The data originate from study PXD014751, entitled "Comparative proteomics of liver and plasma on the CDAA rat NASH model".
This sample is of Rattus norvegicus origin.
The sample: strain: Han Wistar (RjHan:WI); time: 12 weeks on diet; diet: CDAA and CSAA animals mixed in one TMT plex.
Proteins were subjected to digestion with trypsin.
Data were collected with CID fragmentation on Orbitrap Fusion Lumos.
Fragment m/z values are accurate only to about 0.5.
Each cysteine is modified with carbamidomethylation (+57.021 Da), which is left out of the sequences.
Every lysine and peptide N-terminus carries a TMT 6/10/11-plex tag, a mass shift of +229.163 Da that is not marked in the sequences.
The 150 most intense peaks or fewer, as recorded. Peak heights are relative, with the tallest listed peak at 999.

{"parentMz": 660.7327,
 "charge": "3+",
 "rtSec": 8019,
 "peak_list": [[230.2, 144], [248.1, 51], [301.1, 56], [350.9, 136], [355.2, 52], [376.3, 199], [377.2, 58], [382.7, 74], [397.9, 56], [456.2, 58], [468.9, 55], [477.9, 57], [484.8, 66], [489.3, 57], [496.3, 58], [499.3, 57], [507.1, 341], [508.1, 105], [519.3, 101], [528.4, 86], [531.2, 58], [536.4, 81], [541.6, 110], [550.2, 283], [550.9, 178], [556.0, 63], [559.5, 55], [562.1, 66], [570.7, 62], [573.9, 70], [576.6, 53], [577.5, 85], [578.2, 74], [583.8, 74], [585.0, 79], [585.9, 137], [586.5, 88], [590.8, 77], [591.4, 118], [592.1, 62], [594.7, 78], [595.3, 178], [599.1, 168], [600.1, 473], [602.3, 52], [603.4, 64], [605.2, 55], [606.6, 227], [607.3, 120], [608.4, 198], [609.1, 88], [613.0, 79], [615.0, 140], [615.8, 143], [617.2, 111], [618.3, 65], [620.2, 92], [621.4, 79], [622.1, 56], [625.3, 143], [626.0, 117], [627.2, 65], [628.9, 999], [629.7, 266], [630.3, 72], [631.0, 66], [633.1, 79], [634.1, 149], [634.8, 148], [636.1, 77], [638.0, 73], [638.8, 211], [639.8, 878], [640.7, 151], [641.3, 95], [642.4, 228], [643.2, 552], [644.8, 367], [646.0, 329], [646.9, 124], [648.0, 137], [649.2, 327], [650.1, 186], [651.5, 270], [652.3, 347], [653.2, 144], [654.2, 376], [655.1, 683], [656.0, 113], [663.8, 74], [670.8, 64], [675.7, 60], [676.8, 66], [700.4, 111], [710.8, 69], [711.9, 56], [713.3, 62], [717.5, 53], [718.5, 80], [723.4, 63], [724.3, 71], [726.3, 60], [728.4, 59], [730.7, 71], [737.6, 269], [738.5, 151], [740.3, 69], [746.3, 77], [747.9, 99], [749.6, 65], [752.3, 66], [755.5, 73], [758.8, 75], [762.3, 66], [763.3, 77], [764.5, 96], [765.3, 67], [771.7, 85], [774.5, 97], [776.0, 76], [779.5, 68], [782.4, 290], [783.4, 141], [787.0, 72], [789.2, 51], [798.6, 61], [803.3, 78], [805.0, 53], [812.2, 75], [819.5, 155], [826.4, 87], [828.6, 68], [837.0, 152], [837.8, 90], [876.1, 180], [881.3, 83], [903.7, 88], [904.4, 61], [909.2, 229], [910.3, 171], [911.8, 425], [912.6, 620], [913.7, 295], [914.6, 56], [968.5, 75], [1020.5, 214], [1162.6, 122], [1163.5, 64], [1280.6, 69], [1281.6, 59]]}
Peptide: LKPNTSVQFMK - very high
PTMs: only the fixed ones | Chemical formula: C82[13C]12H157N18[15N]3O22S | Cleavages seen: 8 of 10 | Source protein: Fatty acid synthase (Fasn, P12785) | Position in protein: 192-202 | Taxon: Rattus norvegicus | Measured neutral mass: 1979.176 Da | Cleavage: one end was not made by the enzyme | Stretches of unproven order: P3-T5
What each peak is:
  376.3 y(1)
  654.2 y(3)
  782.4 y(4)
  881.3 y(5)
  968.5 y(6)
  484.8 y(6)^2
  1280.6 y(9)
  641.3 y(9)^2
  819.5 y(10)^2
  700.4 b(2)
  350.9 b(2)^2
  550.2 b(6)^2
  600.1 b(7)^2
  737.6 b(9)^2
  764.5 y(4)-H2O
  507.1 y(2) or b(5)^2
  377.2 y(1) isotope
  783.4 y(4) isotope
  1281.6 y(9) isotope